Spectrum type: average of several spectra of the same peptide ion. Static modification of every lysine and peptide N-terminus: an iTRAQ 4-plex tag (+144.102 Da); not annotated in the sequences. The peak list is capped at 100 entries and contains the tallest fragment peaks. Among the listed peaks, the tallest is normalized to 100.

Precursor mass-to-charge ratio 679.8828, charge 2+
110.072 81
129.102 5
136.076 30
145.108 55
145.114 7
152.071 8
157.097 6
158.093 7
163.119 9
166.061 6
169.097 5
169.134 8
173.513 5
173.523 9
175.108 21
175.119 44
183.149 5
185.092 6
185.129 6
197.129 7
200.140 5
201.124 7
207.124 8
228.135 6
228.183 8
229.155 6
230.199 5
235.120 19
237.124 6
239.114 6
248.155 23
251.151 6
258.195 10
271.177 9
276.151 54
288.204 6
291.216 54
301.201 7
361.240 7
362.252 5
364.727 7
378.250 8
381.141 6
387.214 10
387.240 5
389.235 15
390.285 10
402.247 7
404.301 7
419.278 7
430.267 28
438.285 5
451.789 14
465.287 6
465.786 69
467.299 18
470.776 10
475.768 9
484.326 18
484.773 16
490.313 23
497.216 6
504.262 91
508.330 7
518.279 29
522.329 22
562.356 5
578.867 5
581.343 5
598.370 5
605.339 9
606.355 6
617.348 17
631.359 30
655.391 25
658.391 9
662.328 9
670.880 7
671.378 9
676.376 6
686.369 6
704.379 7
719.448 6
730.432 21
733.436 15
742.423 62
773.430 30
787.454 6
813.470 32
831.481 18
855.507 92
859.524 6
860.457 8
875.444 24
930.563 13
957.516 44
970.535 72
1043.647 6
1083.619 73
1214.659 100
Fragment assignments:
m/z 175.12: y1 +R
m/z 288.20: y2 +L
m/z 484.33: y4 +PV
m/z 598.37: y5 +N
m/z 655.39: y6 +G
m/z 742.42: y7 +S
m/z 855.51: y8 +L
m/z 970.54: y9 +D
m/z 1083.62: y10 +I
m/z 276.15: b1 +M
m/z 389.24: b2 +I
m/z 504.26: b3 +D
m/z 617.35: b4 +L
m/z 704.38: b5 +S
m/z 875.44: b7 +GN
m/z 158.09: y1-NH3
m/z 271.18: y2-NH3
m/z 467.30: y4-NH3
m/z 581.34: y5-NH3
m/z 686.37: b5-H2O
m/z 248.16: a1
m/z 361.24: a2
m/z 676.38: a5
m/z 670.88: precursor-H2O²⁺
m/z 671.38: precursor-NH3²⁺
m/z 145.11: tag ion
Proposed sequence: MIDLSGNPVLR [0.99]
Calculated mass: 1357.7510 Da
Share of listed intensity explained: 41%
Cleavages seen: 9 of 10
Order not shown by the fragments: P8-V9

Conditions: The sample was sourced from Plasmodium falciparum. Fragmentation used: HCD.